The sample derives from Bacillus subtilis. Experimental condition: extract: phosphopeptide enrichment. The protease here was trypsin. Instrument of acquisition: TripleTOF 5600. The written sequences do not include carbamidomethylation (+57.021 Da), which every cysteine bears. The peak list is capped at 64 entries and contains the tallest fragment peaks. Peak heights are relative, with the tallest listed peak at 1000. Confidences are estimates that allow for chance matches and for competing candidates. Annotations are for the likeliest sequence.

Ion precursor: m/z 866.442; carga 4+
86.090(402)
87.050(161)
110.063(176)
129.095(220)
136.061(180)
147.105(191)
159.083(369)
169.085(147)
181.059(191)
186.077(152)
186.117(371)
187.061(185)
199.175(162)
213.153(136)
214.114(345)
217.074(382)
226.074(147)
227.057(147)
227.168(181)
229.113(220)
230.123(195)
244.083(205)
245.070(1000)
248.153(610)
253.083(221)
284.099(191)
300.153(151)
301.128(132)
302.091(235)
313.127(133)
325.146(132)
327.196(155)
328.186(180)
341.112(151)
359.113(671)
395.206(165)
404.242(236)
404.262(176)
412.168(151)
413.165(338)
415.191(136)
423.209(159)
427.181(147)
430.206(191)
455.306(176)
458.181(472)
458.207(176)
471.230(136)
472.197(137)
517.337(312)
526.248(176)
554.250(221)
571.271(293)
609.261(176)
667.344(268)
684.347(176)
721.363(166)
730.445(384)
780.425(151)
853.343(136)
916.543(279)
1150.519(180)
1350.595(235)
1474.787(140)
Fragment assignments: {"404.242": "y4", "517.337": "y5", "730.445": "y8", "916.543": "y9", "245.070": "b2", "359.113": "b3", "458.181": "b4", "571.271": "b5", "684.347": "b6", "341.112": "b3-H2O", "554.250": "b5-NH3", "780.425": "b7-NH3", "300.153": "IGE internal", "301.128": "WGG internal", "472.197": "LQDD internal"}
Assignment: DENVLLIGEDVAGGAAVDHLQDDEAWGGVLGVTK
Confidence in the match: very low
Other contenders: DENVLLIGEDVAGGAAVDHLKDDEAWGGVLGVTK, very low
Observed mass: 3461.739 Da